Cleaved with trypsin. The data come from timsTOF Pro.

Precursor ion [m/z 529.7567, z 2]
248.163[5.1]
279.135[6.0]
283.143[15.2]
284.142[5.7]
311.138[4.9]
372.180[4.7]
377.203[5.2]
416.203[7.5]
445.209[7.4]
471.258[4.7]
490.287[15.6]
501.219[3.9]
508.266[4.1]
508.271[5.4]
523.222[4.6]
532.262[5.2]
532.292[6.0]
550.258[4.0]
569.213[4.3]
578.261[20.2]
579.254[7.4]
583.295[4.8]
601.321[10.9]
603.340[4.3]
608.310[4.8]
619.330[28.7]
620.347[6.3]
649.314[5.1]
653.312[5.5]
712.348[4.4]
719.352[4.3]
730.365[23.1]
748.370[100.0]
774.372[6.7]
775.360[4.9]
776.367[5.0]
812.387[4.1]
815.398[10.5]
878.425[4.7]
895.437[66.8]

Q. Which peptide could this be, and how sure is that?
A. YFEELETK
Confidence: high, 99%

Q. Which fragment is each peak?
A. 248.163: y2+ | 283.143: a2+ | 311.138: b2+ | 377.203: y3+ | 490.287: y4+ | 501.219: internal EELE | 601.321: y5-H2O+ | 619.330: y5+ | 730.365: y6-H2O+ | 748.370: y6+ | 878.425: y7-NH3+ | 895.437: y7+